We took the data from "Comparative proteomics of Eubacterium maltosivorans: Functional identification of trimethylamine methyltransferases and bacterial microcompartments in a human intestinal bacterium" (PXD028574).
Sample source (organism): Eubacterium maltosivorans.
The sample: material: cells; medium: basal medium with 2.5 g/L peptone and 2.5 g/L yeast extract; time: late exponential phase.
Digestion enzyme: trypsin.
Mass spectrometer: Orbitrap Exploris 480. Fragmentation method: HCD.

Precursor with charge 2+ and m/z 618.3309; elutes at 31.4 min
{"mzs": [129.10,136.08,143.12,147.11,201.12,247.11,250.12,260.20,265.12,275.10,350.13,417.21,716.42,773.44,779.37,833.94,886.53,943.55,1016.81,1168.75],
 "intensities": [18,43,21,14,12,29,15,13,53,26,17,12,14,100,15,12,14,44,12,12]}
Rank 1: EYGLGDIVELK
Assignment confidence: 99%
Modifications: none; Calculated mass: 1234.6445 Da; Intensity explained: 72%; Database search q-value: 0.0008; Stretches of unproven order: E1-Y2, D6-E9
Assigned peaks: [(129.10, "y1-H2O"), (136.08, "imm. Y"), (147.11, "y1"), (260.20, "y2"), (265.12, "a2"), (275.10, "b2-H2O"), (350.13, "b3"), (716.42, "y6"), (773.44, "y7"), (886.53, "y8"), (943.55, "y9")]